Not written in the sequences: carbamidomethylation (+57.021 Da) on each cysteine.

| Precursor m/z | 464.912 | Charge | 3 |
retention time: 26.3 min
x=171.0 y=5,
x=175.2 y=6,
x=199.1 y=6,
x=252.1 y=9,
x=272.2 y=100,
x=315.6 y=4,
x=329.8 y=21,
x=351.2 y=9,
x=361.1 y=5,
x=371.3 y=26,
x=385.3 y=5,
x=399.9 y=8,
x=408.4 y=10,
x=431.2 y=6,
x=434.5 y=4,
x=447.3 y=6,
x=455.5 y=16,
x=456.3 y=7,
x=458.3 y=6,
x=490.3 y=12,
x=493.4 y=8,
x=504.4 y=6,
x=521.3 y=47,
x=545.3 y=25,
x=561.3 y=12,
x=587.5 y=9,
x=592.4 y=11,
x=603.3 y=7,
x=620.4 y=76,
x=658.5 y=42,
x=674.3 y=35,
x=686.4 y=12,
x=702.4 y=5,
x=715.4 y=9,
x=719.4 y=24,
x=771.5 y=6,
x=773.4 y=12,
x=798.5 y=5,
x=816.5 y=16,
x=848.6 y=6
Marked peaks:
175.2	y1
272.2	y2
458.3	y4
545.3	y5
674.3	y6
773.4	y7
252.1	b2
351.2	b3
408.4	b4
521.3	b5
620.4	b6
719.4	b7
848.6	b8
561.3	b11^2+
603.3	b6-17
702.4	b7-17
Proposed peptide: NHVGLVVESADPR
Reliability: 99%
Modified residues: none
Formula: C59H97N19O20
Intensity explained: 61%
Backbone bonds with an ion: 10 of 12
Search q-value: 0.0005

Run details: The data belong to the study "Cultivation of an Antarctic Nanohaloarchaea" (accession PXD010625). Conditions of this sample: run type: fraction series; organism: Candidatus Nanohaloarchaeum antarcticus with Halorubrum lacusprofundi (enrichment co-culture); material: cells (whole cell protein extract); extract: SDS-PAGE gel slice, in-gel trypsin digest; fraction: gel slice 175-315 kDa. Cleavage enzyme: trypsin. Which instrument? Orbitrap Fusion Lumos. Fragment tolerance: 0.5 m/z.